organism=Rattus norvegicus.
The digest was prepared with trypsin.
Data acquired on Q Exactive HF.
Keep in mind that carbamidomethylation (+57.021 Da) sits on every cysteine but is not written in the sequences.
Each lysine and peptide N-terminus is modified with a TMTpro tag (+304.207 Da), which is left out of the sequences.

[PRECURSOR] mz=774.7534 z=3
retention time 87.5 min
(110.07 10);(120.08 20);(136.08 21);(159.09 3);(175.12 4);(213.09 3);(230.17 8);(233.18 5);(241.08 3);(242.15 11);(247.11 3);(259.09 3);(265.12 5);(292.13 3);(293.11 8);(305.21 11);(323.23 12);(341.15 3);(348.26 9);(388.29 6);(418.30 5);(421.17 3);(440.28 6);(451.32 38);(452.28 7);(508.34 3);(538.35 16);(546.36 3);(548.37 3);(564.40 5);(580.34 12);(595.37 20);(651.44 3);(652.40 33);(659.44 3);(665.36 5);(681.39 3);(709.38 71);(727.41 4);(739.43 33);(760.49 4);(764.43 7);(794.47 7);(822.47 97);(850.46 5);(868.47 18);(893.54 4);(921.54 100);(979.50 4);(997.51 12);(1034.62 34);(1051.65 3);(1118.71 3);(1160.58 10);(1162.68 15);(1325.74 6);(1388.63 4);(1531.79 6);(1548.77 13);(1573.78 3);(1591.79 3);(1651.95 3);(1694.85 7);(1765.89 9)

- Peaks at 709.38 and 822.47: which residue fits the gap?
  The match is leucine or isoleucine (L/I): gap 113.09, residue mass 113.08.

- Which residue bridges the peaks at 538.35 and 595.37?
  Observed 57.02, residue mass 57.02, matched to glycine (G).

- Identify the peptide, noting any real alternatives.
  FQELVLQYEESGGSK (99%)

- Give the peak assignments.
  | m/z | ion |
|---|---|
| 921.54 | b5+ |
| 822.47 | b4+ |
| 709.38 | b3+ |
| 451.32 | y1+ |
| 1034.62 | b6+ |
| 739.43 | y5+ |
| 652.40 | y4+ |
| 136.08 | imm. Y |
| 120.08 | imm. F |
| 595.37 | y3+ |
| 868.47 | y6+ |
| 538.35 | y2+ |
| 1162.68 | b7+ |
| 997.51 | y7+ |
| 580.34 | b2+ |
| 305.21 | tag ion |
| 242.15 | int. LQ |
| 1160.58 | y8+ |
| 293.11 | int. YE |
| 452.28 | b1+ |
| 794.47 | a4+ |
| 1325.74 | b8+ |
| 265.12 | int. YE-CO |
| 850.46 | y6-H2O+ |
| 893.54 | a5+ |
| 979.50 | y7-H2O+ |
| 259.09 | int. EE |
| 421.17 | int. QYE |
| 292.13 | int. QY |
| 681.39 | a3+ |
| 241.08 | int. EE-H2O |

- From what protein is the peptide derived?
  tRNA 4-demethylwyosine synthase (AdoMet-dependent) (Tyw1, A0ABZ3NNP0), residues 775 to 789.